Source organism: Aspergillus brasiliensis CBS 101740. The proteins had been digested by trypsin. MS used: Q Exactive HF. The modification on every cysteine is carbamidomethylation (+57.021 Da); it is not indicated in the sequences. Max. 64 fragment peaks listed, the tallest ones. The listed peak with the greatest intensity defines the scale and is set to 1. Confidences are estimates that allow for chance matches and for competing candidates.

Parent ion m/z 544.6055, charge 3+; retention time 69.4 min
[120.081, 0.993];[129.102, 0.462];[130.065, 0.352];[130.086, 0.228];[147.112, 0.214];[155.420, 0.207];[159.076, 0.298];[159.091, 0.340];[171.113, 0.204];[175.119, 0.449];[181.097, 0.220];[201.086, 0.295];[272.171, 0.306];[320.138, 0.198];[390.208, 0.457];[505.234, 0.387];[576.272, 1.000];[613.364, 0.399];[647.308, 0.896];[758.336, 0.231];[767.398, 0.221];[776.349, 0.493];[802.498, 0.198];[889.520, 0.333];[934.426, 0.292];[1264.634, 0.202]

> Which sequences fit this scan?
WLVDAISAEAADNTR, high

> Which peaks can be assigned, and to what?
159.076 (SA internal), 159.091 (W immonium), 175.119 (y1), 201.086 (AE internal), 272.171 (a2), 390.208 (y3), 505.234 (y4), 576.272 (y5), 647.308 (y6), 758.336 (y7-H2O), 767.398 (b7-H2O), 776.349 (y7), 934.426 (y9)

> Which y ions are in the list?
y1, y3, y4, y5, y6, y7 and y9.

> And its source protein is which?
Triosephosphate isomerase (ASPBRDRAFT_165916, A0A1L9UZR2), residues 192 to 206.

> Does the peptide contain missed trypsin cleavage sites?
No site was missed.